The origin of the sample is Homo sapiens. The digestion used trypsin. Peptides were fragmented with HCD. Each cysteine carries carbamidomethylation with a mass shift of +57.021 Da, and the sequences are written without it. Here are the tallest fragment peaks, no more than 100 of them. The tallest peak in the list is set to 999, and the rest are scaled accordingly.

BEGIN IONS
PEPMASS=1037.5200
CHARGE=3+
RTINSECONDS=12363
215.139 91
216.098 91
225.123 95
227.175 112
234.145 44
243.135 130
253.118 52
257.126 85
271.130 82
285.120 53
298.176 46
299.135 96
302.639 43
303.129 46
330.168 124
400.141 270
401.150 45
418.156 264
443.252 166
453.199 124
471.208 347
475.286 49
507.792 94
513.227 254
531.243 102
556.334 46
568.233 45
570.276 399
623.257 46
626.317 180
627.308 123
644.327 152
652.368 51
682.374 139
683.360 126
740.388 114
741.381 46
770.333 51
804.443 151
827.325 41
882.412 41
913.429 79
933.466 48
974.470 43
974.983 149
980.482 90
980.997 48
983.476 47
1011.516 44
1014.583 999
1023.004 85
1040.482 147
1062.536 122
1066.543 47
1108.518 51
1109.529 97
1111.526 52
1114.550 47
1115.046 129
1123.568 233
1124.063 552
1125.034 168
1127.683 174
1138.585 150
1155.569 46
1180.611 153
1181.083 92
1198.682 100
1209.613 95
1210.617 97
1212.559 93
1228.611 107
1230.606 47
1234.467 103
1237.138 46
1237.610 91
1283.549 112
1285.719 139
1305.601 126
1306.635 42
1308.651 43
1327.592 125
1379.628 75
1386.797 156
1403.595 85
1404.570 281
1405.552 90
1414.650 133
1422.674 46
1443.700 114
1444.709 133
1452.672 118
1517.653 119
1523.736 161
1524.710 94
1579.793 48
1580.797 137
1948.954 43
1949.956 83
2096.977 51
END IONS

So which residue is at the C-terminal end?
K, that is, lysine.

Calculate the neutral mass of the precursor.
Subtract 1.00728 from the m/z and multiply the result by 3: 3109.538 Da.

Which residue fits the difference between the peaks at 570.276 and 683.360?
They sit 113.084 apart, and that matches leucine or isoleucine (L/I) (residue mass 113.084).

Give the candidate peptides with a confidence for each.
[Acetyl]-EVEAVIPDHCIFASNTSALPISEIAAVSK
Estimated probability: 99%
Other candidates: none

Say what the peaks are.
y(2) 234.145; a(2) 243.135; b(2)-H2O 253.118; b(2) 271.130; internal SNT-H2O 285.120; internal PIS 298.176; internal SNT 303.129; internal ISE 330.168; internal ISEI 443.252; b(4)-H2O 453.199; b(4) 471.208; y(5) 475.286; y(10)++ 507.792; b(5) 570.276; internal PDHCI 623.257; b(6) 683.360; internal PDHCIF 770.333; y(8) 804.443; b(16)++ 913.429; y(10) 1014.583; b(19)-NH3++ 1040.482; y(11) 1127.683; y(12) 1198.682; y(13) 1285.719; b(11) 1305.601; y(14) 1386.797; b(12) 1452.672; b(13) 1523.736; b(19) 2096.977

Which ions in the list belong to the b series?
b2, b4, b5, b6, b11, b12, b13, b16 and b19.

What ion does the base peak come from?
The peak at m/z 1014.583 is the ion y(10), which here means the last 10 residues (PISEIAAVSK), charge 1+.

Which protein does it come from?
Trifunctional enzyme subunit alpha, mitochondrial (HADHA, P40939), residues 461 to 489.